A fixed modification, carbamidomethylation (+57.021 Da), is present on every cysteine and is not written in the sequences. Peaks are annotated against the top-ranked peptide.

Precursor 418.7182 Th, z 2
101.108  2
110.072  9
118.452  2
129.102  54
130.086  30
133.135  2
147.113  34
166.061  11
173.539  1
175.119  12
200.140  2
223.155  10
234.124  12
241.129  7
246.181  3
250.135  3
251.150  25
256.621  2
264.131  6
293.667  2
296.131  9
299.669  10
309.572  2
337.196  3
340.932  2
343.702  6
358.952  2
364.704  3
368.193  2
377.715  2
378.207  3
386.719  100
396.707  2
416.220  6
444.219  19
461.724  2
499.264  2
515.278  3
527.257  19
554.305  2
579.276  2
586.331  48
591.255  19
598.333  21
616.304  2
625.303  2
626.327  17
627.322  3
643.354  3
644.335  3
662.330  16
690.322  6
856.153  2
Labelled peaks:
147.113,y(1)
246.181,y(2)
579.276,y(5)
368.193,y(6)(2+)
444.219,b(4)
591.255,b(5)
296.131,b(5)(2+)
690.322,b(6)
129.102,y(1)-18
130.086,y(1)-17
515.278,y(5)-64
241.129,b(2)-17
527.257,b(5)-64
626.327,b(6)-64
662.330,a(6)
386.719,prec-64(2+)
101.108,imm K
Proposed peptide: TRGEM[Oxidation]VK (very high, 98%)
Modified residues: oxidation on M5 | Molecular formula: C33H61N11O12S | Calculated mass: 835.4222 Da | Error: -0.4 ppm | Bond coverage: 5 of 6 | Organism: Homo sapiens | Order not fixed by the main ion series: G3-E4

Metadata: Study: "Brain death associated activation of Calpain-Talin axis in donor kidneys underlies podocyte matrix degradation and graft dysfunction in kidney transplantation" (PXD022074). Organism of origin: Homo sapiens. Sample conditions: run type: fraction series; material: kidney cortex biopsy, pooled; fraction: gel slice 07. The proteins underwent trypsin digestion. The peptides were measured on Q Exactive HF.